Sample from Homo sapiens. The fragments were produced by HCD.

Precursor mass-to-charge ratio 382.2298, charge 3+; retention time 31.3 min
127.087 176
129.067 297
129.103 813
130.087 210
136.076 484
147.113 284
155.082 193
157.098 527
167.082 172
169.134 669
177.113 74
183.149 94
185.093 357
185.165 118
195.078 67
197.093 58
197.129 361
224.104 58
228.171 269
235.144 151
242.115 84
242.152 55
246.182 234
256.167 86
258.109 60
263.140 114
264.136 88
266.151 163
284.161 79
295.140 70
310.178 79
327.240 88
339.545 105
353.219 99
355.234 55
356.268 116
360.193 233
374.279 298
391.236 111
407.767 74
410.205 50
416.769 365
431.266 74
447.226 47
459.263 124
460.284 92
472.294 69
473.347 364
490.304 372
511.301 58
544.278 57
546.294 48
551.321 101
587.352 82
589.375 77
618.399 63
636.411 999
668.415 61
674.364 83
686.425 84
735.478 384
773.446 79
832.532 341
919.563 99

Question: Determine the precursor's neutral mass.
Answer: First m/z − 1.00728, then × 3: 1143.668 Da.

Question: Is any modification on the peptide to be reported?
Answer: No, there is none to report.

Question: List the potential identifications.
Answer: AGPSPVYVKVK (confidence 0.99)

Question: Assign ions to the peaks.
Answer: b2 = 129.067, y1-H2O = 129.103, y1-NH3 = 130.087, imm(Y) = 136.076, y1 = 147.113, internal-GPS-H2O = 224.104, y2-H2O = 228.171, internal-GPS = 242.115, y2 = 246.182, internal-SPV-H2O = 266.151, internal-SPV = 284.161, b4-H2O = 295.140, internal-VKV = 327.240, y9+++ = 339.545, y3-H2O = 356.268, internal-PVY = 360.193, y3 = 374.279, internal-YVK = 391.236, b5 = 410.205, y7++ = 416.769, internal-SPVY = 447.226, internal-PVYV = 459.263, y8++ = 460.284, y4 = 473.347, internal-VYVK = 490.304, internal-PSPVY = 544.278, y5 = 636.411, internal-PVYVKV = 686.425, y6 = 735.478, y7 = 832.532, y8 = 919.563